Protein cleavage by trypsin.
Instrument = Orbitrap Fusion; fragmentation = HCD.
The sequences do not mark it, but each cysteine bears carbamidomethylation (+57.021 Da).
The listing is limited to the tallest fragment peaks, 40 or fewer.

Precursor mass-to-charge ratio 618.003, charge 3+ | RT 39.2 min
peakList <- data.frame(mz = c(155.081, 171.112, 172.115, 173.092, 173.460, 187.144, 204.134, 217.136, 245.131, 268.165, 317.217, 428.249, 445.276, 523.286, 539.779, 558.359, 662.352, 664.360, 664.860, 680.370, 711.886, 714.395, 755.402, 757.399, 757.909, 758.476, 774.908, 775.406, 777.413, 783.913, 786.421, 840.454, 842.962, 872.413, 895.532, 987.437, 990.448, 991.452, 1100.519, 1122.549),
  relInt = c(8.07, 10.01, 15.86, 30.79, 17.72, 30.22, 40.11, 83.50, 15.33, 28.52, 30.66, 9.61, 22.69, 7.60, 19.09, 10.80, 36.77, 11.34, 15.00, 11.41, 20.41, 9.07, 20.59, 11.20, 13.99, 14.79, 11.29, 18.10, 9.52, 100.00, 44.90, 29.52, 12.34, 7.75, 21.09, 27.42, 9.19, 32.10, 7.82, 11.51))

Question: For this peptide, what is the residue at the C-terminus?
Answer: Lysine [K].

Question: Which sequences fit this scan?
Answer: ATIGSVGNEQHSLIQLGK (0.99)

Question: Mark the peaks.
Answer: y15^2 783.913; y2 204.134; y12^2 662.352; b2 173.092; y3 317.217; y16^2 840.454; b3-H2O 268.165; y4 445.276; y8 895.532; y14^2 755.402; y13^2 711.886; y15-NH3^2 775.406; y7 758.476; y15-H2O^2 774.908; y5 558.359; int(IG) 171.112; y4-NH3 428.249; b2-H2O 155.081

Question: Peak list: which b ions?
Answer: b2.

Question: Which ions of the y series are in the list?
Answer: y2, y3, y4, y5, y7, y8, y12, y13, y14, y15 and y16.

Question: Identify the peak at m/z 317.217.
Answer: m/z 317.217 is assigned as y3, that is, the last 3 residues (LGK), charge 1+.